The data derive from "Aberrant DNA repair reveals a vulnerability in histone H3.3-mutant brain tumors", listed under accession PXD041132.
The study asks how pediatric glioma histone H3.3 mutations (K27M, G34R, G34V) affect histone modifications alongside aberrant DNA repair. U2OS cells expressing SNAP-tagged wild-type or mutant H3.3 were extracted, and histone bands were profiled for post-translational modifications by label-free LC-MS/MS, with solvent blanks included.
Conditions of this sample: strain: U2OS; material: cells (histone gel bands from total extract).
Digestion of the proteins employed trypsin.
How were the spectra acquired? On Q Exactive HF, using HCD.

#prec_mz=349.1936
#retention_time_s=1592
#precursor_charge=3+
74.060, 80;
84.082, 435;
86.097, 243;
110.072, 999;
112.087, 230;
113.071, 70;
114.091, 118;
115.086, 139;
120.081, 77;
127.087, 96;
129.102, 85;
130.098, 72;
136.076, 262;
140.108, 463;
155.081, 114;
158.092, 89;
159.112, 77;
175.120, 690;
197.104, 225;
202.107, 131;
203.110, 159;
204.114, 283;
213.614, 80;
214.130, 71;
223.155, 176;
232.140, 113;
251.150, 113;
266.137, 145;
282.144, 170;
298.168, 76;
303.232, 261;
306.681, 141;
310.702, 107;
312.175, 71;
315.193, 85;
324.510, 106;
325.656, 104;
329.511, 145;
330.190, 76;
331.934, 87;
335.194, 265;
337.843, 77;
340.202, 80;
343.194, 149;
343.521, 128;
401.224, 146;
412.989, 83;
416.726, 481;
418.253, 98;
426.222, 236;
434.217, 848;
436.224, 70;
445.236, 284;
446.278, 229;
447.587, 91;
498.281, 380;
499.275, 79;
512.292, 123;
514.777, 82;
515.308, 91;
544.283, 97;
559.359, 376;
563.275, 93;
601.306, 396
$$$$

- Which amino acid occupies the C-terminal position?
  The residue is arginine (R).

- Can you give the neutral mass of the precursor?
  The neutral mass is 1044.559 Da, from (m/z − 1.00728) × 3.

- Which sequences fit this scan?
  GRYGPPSRR - 99%

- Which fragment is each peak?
  112.087: imm. R-17; 136.076: imm. Y; 158.092: y1-17; 175.120: y1; 197.104: b2-17; 214.130: b2; 266.137: b5(2+); 282.144: internal-PPS; 298.168: y5-17(2+); 306.681: y5(2+); 335.194: y6(2+); 343.194: p-18(3+); 343.521: p-17(3+); 401.224: y3-17; 416.726: y7(2+); 418.253: y3; 434.217: b4; 436.224: b8(2+); 498.281: y4-17; 515.308: y4

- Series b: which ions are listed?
  b2, b4, b5 and b8.

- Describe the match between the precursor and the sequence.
  The computed m/z is 349.1932; the error is therefore +1.2 ppm.

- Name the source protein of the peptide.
  Serine/arginine-rich splicing factor 1 (SRSF1, Q07955), residues 110 to 118.